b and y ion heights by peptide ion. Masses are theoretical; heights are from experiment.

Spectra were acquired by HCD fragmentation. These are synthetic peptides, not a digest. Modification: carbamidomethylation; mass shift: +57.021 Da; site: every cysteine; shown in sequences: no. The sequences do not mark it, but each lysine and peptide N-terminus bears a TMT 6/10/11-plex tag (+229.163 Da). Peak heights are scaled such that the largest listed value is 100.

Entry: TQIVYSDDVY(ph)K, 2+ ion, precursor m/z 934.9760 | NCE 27
331.218 (34) b1
376.276 (37) y1
459.276 (45) b2
572.361 (78) b3
619.305 (31) y2
671.429 (100) b4
718.374 (80) y3
833.401 (74) y4
834.492 (51) b5
921.524 (18) b6
948.428 (18) y5
1035.460 (43) y6
1036.551 (62) b7
1151.578 (50) b8
1198.523 (53) y7
1250.647 (11) b9
1297.591 (40) y8
1410.676 (15) y9

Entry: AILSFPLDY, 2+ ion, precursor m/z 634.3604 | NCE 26
182.081 (7) y1
297.108 (17) y2
301.207 (1) b1
414.291 (2) b2
507.245 (31) y4
527.375 (6) b3
614.407 (22) b4
654.313 (3) y5
761.476 (100) b5
858.529 (2) b6
971.613 (26) b7
1086.640 (15) b8

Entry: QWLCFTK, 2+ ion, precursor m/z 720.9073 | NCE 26
358.229 (100) b1
376.276 (36) y1
477.323 (29) y2
544.308 (60) b2
624.392 (25) y3
657.392 (57) b3
784.422 (70) y4
817.423 (20) b4
897.507 (46) y5
964.491 (14) b5
1065.539 (16) b6
1083.586 (67) y6

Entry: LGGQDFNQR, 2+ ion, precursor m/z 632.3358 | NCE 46
175.119 (69) y1
303.178 (17) y2
340.162 (2) y5++
343.254 (30) b1
400.276 (24) b2
417.220 (9) y3
457.297 (33) b3
564.289 (62) y4
585.356 (27) b4
679.316 (5) y5
700.383 (100) b5
807.374 (2) y6
847.451 (4) b6
864.396 (3) y7
921.417 (13) y8
961.494 (3) b7

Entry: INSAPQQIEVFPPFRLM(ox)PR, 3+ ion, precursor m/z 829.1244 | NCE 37
175.119 (12) y1
272.172 (12) y2
343.254 (26) b1
457.297 (12) b2
515.287 (5) y8++
544.329 (24) b3
615.366 (100) b4
638.355 (5) y10++
712.419 (3) b5
823.448 (7) y13++
840.478 (22) b6
932.513 (3) y7
936.003 (3) y15++
968.536 (17) b7
971.522 (2) y16++
977.541 (2) b15++
1072.059 (2) y18++
1081.620 (3) b8
1210.663 (9) b9
1309.731 (3) b10
1456.800 (2) b11